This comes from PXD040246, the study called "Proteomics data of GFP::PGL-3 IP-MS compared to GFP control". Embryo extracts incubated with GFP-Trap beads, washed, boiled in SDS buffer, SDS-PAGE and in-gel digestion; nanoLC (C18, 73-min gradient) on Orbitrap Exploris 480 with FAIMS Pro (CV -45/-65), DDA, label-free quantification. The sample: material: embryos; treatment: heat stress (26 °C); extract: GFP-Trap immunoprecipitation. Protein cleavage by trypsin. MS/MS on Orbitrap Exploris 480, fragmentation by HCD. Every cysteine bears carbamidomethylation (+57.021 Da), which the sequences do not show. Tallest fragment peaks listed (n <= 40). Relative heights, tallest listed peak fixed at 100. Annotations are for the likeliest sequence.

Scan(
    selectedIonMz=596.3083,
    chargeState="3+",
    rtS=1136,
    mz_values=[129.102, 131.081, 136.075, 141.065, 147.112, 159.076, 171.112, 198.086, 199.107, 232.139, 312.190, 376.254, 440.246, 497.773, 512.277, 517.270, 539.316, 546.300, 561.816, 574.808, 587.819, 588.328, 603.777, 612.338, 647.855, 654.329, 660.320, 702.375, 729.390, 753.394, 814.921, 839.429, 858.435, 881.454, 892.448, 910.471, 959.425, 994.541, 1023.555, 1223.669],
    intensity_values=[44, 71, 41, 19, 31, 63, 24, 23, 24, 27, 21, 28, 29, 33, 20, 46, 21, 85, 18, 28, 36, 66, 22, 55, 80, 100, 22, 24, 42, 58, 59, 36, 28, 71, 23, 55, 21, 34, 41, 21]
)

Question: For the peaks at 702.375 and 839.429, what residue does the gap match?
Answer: Observed 137.054, residue mass 137.059, matched to histidine (H).

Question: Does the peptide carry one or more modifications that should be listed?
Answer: The answer is no.

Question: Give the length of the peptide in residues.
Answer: 17 residues in total.

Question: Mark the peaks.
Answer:
y1: 147.112
y3: 376.254
y5: 588.328
y6: 702.375
y7: 839.429
y8: 910.471
y9: 1023.555
y9(2+): 512.277
y10(2+): 561.816
y11: 1223.669
y11(2+): 612.338
y12(2+): 647.855
y13(2+): 729.390
y15(2+): 814.921
y16(2+): 858.435
b2: 159.076
y1-18: 129.102
b2-18: 141.065
b3-18: 198.086
a2: 131.081
imm(Y): 136.075

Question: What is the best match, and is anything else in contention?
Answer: {"ASGNYATVIAHNPDTKK": 0.99}

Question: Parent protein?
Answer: Large ribosomal subunit protein uL2 (rpl-8, Q9XVF7), residues 129 to 145.

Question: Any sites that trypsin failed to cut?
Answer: After K16; 1 in total.

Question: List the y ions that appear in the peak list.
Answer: y1, y3, y5, y6, y7, y8, y9, y10, y11, y12, y13, y15 and y16.

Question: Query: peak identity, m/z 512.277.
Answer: m/z 512.277: y9(2+), the last 9 residues (IAHNPDTKK), charge 2+.